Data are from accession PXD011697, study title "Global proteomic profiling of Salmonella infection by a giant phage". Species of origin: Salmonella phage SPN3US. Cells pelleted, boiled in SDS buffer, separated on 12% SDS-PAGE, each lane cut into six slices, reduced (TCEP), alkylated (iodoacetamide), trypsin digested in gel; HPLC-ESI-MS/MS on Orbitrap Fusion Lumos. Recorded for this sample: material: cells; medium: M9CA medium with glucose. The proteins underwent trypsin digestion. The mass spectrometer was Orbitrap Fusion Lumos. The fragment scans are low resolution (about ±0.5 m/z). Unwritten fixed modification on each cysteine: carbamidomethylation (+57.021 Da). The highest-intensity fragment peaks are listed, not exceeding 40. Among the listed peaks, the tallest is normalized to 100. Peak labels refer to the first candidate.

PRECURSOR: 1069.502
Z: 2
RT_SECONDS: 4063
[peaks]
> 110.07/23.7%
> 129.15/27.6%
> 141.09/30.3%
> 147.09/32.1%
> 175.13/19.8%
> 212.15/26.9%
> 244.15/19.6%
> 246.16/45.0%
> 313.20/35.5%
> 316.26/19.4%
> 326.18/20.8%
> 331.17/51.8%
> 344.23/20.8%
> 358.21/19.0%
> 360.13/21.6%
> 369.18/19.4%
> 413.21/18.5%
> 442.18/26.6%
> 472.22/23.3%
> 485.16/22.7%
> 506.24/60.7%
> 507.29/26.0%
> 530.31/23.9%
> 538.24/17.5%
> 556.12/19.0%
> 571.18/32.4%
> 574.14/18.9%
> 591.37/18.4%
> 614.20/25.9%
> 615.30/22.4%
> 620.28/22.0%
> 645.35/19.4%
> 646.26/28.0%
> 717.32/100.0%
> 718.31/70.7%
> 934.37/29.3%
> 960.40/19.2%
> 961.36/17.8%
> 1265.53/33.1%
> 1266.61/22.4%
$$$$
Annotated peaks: y1-18 129.15 | y1 147.09 | y2 246.16 | y4 506.24 | y4 13C 507.29 | b7-18 556.12 | b7 574.14 | y5 620.28 | b8 645.35 | y6 717.32 | y9 960.40
Call: AEGGSGDAISGFEGSVPNPYVK
Confidence: highly likely, 90%
Formula: C93H140N24O34 | Intensity explained: 34% | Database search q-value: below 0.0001